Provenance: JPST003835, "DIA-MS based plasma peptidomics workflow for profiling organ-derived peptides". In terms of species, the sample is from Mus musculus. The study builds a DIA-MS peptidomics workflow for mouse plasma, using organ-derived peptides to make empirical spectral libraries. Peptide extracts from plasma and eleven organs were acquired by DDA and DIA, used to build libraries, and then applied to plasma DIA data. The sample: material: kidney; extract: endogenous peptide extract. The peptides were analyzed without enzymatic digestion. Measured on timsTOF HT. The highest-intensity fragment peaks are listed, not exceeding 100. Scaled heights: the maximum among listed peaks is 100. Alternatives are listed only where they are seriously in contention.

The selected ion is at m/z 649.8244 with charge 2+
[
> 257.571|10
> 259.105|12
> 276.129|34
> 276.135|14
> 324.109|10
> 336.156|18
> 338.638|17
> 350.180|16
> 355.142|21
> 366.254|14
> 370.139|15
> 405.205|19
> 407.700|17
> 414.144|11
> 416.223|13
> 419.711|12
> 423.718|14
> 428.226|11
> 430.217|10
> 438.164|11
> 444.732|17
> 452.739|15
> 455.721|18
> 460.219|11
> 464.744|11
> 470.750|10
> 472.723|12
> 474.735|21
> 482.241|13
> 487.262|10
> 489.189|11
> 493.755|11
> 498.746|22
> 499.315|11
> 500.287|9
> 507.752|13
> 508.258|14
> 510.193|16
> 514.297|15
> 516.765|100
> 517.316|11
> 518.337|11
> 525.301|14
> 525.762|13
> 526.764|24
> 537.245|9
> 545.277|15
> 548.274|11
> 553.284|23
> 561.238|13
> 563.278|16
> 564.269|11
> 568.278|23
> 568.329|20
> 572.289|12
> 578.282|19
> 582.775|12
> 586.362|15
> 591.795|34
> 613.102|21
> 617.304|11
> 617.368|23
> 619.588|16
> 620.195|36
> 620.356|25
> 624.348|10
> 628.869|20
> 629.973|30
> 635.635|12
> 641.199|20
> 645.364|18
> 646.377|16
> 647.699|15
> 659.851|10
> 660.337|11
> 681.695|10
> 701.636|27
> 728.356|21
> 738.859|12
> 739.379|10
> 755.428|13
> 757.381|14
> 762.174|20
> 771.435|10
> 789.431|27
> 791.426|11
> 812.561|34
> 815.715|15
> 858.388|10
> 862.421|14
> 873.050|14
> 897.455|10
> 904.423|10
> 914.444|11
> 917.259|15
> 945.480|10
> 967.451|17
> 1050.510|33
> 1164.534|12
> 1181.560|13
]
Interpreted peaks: 336.156 (y3) | 276.135 (b2) | 517.316 (b4) | 645.364 (b5) | 789.431 (b7) | 482.241 (b9^2+) | 1050.510 (b10) | 525.762 (b10^2+) | 1181.560 (b11) | 259.105 (b2-NH3) | 500.287 (b4-NH3) | 430.217 (b8-NH3^2+) | 945.480 (b9-H2O) | 516.765 (b10-H2O^2+) | 1164.534 (b11-NH3) | 582.775 (b11-NH3^2+)
Proposed peptide: FQKLQGSSSSMV
Probability: 0.99
Calculated mass: 1297.6336 Da | Bonds covered: 7 of 11 | Stretches of unproven order: F1-Q2, K3-L4, G6-S7